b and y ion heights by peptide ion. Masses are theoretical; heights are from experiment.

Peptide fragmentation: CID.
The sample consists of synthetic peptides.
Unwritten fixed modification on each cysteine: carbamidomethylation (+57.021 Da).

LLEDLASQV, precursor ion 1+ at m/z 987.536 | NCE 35
356.218 (2) (b(3))
404.214 (1) (y(4))
471.245 (6) (b(4))
517.298 (3) (y(5))
584.329 (10) (b(5))
632.325 (3) (y(6))
655.366 (41) (b(6))
742.398 (26) (b(7))
761.368 (3) (y(7))
870.457 (100) (b(8))

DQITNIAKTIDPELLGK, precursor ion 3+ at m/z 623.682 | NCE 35
204.134 (1) (y(2))
244.093 (13) (b(2))
328.703 (6) (y(6)^2+)
357.177 (5) (b(3))
386.216 (4) (y(7)^2+)
430.302 (1) (y(4))
442.758 (2) (y(8)^2+)
458.225 (3) (b(4))
493.282 (16) (y(9)^2+)
549.811 (8) (b(10)^2+)
557.329 (6) (y(10)^2+)
559.345 (3) (y(5))
572.267 (3) (b(5))
592.848 (7) (y(11)^2+)
607.325 (14) (b(11)^2+)
649.390 (5) (y(12)^2+)
656.398 (28) (y(6))
685.352 (4) (b(6))
706.411 (8) (y(13)^2+)
720.372 (2) (b(13)^2+)
756.389 (4) (b(7))
756.935 (60) (y(14)^2+)
771.425 (66) (y(7))
776.914 (4) (b(14)^2+)
813.477 (100) (y(15)^2+)
833.457 (9) (b(15)^2+)
861.967 (4) (b(16)^2+)
884.484 (5) (b(8))
985.531 (13) (b(9))
1098.615 (2) (b(10))
1213.642 (1) (b(11))

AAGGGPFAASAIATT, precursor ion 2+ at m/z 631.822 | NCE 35
221.113 (17) (y(2))
257.124 (6) (b(4))
292.150 (11) (y(3))
314.146 (6) (b(5))
405.234 (14) (y(4))
476.271 (14) (y(5))
558.267 (47) (b(7))
563.304 (56) (y(6))
700.341 (42) (b(9))
705.378 (6) (y(8))
787.373 (33) (b(10))
858.410 (25) (b(11))
971.495 (100) (b(12))
1042.532 (69) (b(13))
1143.579 (11) (b(14))

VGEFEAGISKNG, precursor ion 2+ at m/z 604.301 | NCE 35
190.082 (3) (y(2))
286.140 (4) (b(3))
318.177 (4) (y(3))
388.201 (5) (y(8)^2+)
405.209 (29) (y(4))
433.208 (4) (b(4))
461.735 (3) (y(9)^2+)
509.764 (6) (b(10)^2+)
518.293 (10) (y(5))
526.256 (7) (y(10)^2+)
554.767 (13) (y(11)^2+)
562.251 (14) (b(5))
566.785 (100) (b(11)^2+)
575.315 (66) (y(6))
633.288 (8) (b(6))
646.352 (26) (y(7))
690.309 (12) (b(7))
775.394 (29) (y(8))
803.393 (33) (b(8))
890.425 (6) (b(9))
922.463 (11) (y(9))
1018.520 (26) (b(10))
1051.505 (2) (y(10))
1108.527 (4) (y(11))

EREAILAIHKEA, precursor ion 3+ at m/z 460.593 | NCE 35
219.098 (6) (y(2))
242.629 (20) (y(4)^2+)
243.619 (9) (b(4)^2+)
286.151 (18) (b(2))
299.171 (33) (y(5)^2+)
300.161 (5) (b(5)^2+)
334.690 (36) (y(6)^2+)
347.193 (95) (y(3))
356.703 (15) (b(6)^2+)
391.232 (43) (y(7)^2+)
392.222 (14) (b(7)^2+)
415.194 (9) (b(3))
447.774 (2) (y(8)^2+)
448.764 (18) (b(8)^2+)
483.293 (2) (y(9)^2+)
484.251 (74) (y(4))
486.231 (24) (b(4))
517.293 (23) (b(9)^2+)
547.814 (3) (y(10)^2+)
581.341 (40) (b(10)^2+)
597.336 (58) (y(5))
599.315 (100) (b(5))
625.864 (5) (y(11)^2+)
645.862 (29) (b(11)^2+)
668.373 (60) (y(6))
712.399 (41) (b(6))
781.457 (10) (y(7))
783.436 (47) (b(7))
896.520 (12) (b(8))

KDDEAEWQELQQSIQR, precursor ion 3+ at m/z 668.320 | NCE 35
303.178 (32) (y(2))
316.180 (6) (y(5)^2+)
359.156 (2) (b(3))
380.209 (9) (y(6)^2+)
416.262 (39) (y(3))
436.751 (15) (y(7)^2+)
437.682 (11) (b(7)^2+)
488.199 (8) (b(4))
501.272 (15) (y(8)^2+)
503.294 (86) (y(4))
559.236 (18) (b(5))
565.302 (16) (y(9)^2+)
566.233 (50) (b(9)^2+)
622.775 (60) (b(10)^2+)
631.352 (95) (y(5))
658.341 (29) (y(10)^2+)
686.804 (34) (b(11)^2+)
688.278 (52) (b(6))
722.863 (7) (y(11)^2+)
750.834 (99) (b(12)^2+)
758.381 (6) (y(12)^2+)
759.411 (100) (y(6))
794.350 (47) (b(13)^2+)
850.892 (47) (b(14)^2+)
872.495 (23) (y(7))
874.358 (28) (b(7))
880.416 (5) (y(14)^2+)
914.921 (93) (b(15)^2+)
937.929 (8) (y(15)^2+)
1001.537 (22) (y(8))
1002.416 (24) (b(8))
1129.596 (2) (y(9))
1131.459 (29) (b(9))
1244.543 (13) (b(10))
1372.602 (5) (b(11))